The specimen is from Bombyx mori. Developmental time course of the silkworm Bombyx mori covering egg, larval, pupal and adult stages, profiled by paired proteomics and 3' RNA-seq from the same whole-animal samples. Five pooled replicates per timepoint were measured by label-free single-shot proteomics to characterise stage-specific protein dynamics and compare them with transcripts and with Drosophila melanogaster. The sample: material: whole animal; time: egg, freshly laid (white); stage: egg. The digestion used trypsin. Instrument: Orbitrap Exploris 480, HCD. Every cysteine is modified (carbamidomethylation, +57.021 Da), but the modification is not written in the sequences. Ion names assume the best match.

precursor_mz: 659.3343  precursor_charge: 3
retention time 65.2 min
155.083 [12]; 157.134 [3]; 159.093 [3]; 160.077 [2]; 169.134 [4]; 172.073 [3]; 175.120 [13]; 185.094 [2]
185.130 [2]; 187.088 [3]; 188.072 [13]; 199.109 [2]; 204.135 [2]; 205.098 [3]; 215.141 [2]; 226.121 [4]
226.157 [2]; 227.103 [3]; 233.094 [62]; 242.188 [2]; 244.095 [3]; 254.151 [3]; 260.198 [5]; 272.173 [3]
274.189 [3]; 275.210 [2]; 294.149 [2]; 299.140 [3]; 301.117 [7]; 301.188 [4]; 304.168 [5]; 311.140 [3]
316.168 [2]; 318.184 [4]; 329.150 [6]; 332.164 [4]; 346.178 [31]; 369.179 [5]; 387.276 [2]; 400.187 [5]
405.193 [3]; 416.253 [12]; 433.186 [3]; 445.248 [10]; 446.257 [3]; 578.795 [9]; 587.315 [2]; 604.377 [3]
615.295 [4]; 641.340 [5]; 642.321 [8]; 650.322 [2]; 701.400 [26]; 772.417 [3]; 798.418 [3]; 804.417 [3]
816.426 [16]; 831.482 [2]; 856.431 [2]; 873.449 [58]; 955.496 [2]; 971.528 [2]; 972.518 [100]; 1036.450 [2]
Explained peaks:
275.210 → y2 +KK
604.377 → y5 +TDL
416.253 → y7++ +NI
641.340 → y11++
804.417 → y14++ +PQT
155.083 → b2 +GP
254.151 → b3 +V
369.179 → b4 +D
772.417 → y14-CH4SO++
226.157 → a3
Suggested sequence: GPVDPQTGM(ox)VM(ox)NITDLKK
Est. probability: 90%
Elemental formula: C83H142N22O29S2
Error: +2.8 ppm
Matched intensity: 9%
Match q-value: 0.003
Neutral mass: 1974.981 Da